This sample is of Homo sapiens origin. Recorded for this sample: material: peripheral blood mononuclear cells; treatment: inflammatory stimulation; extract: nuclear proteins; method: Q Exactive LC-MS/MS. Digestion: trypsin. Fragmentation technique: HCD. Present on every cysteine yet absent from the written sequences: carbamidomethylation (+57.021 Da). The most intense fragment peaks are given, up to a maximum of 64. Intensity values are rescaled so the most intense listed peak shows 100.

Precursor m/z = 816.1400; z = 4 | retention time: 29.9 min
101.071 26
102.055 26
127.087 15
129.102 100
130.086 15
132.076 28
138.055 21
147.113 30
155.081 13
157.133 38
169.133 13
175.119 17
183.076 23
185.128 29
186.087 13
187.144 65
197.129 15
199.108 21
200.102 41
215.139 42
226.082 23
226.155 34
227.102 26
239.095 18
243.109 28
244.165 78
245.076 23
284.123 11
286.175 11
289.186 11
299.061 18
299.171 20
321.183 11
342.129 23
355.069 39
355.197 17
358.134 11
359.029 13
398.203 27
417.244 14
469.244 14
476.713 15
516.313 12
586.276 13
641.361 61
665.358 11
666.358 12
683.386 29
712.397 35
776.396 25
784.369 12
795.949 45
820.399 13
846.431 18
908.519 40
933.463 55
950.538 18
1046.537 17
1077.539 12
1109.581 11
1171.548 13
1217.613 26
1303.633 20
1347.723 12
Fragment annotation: y1 = 147.113; y2 = 244.165; y6 = 641.361; y6++ = 321.183; y7 = 712.397; y9 = 908.519; y15++ = 795.949; b2 = 185.128; b3 = 299.171; y1-H2O = 129.102; y1-NH3 = 130.086; y2-H2O = 226.155; y3-NH3 = 355.197; a2 = 157.133; internal EGP = 284.123; internal PED = 342.129; internal NSPV = 398.203; internal PKKQNS = 683.386; imm(Q) = 101.071; imm(E) = 102.055
Sequence: LANQ[Deamidated]DEGPEDEEDEVPKKQNSPVAPTAQPK
Conf.: 0.70
Could also be: LAN[Deamidated]QDEGPEDEEDEVPKKQNSPVAPTAQPK [0.10]; LANQDEGPEDEEDEVPKKQNSPVAPTAQPK as its M+1 isotope [0.05]
From protein: Coiled-coil and C2 domain-containing protein 1A (CC2D1A, Q6P1N0)
Protein positions: 435-464
Species: Homo sapiens